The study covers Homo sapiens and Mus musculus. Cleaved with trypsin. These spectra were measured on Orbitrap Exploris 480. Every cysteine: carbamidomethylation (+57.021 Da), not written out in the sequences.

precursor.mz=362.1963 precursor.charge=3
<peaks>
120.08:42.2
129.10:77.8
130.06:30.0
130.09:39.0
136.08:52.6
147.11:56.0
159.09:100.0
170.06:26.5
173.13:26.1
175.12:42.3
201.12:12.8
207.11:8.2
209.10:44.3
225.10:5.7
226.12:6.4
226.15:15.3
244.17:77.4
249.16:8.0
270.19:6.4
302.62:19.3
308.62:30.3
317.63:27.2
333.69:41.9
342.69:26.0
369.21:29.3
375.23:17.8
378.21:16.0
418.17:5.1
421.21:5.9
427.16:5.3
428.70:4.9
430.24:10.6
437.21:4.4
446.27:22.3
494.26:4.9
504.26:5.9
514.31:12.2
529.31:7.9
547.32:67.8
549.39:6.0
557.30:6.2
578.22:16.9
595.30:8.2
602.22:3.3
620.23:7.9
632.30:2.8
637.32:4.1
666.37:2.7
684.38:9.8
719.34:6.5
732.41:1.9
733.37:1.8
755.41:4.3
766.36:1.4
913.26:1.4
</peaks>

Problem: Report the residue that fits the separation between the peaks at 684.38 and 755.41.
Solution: The gap comes to 71.03. The residue that fits is alanine (A), residue mass 71.04.

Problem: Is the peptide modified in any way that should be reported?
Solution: No, none to report.

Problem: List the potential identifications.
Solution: ESLAHTASLR
Confidence: confident

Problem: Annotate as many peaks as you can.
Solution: 175.12 y1; 270.19 y2-H2O; 333.69 y6-H2O 2+; 342.69 y6 2+; 369.21 y7-H2O 2+; 375.23 y3; 378.21 y7 2+; 446.27 y4; 529.31 y5-H2O; 547.32 y5; 666.37 y6-H2O; 684.38 y6; 755.41 y7

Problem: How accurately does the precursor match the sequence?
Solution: The calculated value is m/z 362.1964, and the resulting error is -0.2 ppm.

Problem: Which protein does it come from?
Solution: TBC1 domain family member 2A (TBC1D2, Q9BYX2, Homo sapiens), residues 384 to 393.